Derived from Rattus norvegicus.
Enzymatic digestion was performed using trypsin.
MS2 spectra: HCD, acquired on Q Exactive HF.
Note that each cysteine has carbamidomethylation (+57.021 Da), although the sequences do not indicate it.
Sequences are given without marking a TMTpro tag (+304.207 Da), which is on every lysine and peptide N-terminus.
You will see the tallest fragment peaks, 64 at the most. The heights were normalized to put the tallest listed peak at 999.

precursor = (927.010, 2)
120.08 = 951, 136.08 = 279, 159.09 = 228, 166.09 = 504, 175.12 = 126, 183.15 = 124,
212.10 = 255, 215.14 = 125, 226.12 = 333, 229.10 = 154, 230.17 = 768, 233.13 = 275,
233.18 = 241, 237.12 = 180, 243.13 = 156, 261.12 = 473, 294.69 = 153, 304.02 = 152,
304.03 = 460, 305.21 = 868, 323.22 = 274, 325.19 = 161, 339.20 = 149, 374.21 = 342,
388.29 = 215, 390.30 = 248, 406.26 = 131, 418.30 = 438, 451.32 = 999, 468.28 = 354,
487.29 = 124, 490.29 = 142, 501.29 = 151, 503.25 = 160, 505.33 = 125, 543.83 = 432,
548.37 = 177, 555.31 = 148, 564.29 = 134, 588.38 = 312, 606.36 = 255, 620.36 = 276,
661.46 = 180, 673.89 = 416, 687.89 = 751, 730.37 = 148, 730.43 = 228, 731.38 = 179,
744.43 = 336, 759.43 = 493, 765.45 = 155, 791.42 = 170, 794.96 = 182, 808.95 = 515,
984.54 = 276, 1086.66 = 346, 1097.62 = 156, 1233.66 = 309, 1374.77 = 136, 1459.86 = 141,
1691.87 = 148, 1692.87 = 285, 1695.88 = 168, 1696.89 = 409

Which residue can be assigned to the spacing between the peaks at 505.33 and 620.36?
Difference 115.03, in line with aspartate (D) (residue mass 115.03).

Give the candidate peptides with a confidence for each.
  LSDRPQLPYLEAF | 0.99

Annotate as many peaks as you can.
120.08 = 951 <immonium F>, 136.08 = 279 <immonium Y>, 159.09 = 228 <n/a>, 166.09 = 504 <y1>, 175.12 = 126 <n/a>, 183.15 = 124 <n/a>,
212.10 = 255 <n/a>, 215.14 = 125 <n/a>, 226.12 = 333 <n/a>, 229.10 = 154 <n/a>, 230.17 = 768 <n/a>, 233.13 = 275 <n/a>,
233.18 = 241 <n/a>, 237.12 = 180 <y2>, 243.13 = 156 <n/a>, 261.12 = 473 <n/a>, 294.69 = 153 <n/a>, 304.02 = 152 <n/a>,
304.03 = 460 <n/a>, 305.21 = 868 <cleaved tag>, 323.22 = 274 <n/a>, 325.19 = 161 <n/a>, 339.20 = 149 <int PQL>, 374.21 = 342 <int LPY>,
388.29 = 215 <n/a>, 390.30 = 248 <a1>, 406.26 = 131 <n/a>, 418.30 = 438 <b1>, 451.32 = 999 <n/a>, 468.28 = 354 <n/a>,
487.29 = 124 <int LPYL>, 490.29 = 142 <n/a>, 501.29 = 151 <b6++>, 503.25 = 160 <int PYLE>, 505.33 = 125 <b2>, 543.83 = 432 <n/a>,
548.37 = 177 <n/a>, 555.31 = 148 <n/a>, 564.29 = 134 <n/a>, 588.38 = 312 <n/a>, 606.36 = 255 <b8++>, 620.36 = 276 <b3>,
661.46 = 180 <n/a>, 673.89 = 416 <n/a>, 687.89 = 751 <b9++>, 730.37 = 148 <n/a>, 730.43 = 228 <n/a>, 731.38 = 179 <n/a>,
744.43 = 336 <b10++>, 759.43 = 493 <b4-NH3>, 765.45 = 155 <n/a>, 791.42 = 170 <n/a>, 794.96 = 182 <n/a>, 808.95 = 515 <b11++>,
984.54 = 276 <b6-NH3>, 1086.66 = 346 <n/a>, 1097.62 = 156 <b7-NH3>, 1233.66 = 309 <y10>, 1374.77 = 136 <b9>, 1459.86 = 141 <n/a>,
1691.87 = 148 <n/a>, 1692.87 = 285 <n/a>, 1695.88 = 168 <n/a>, 1696.89 = 409 <n/a>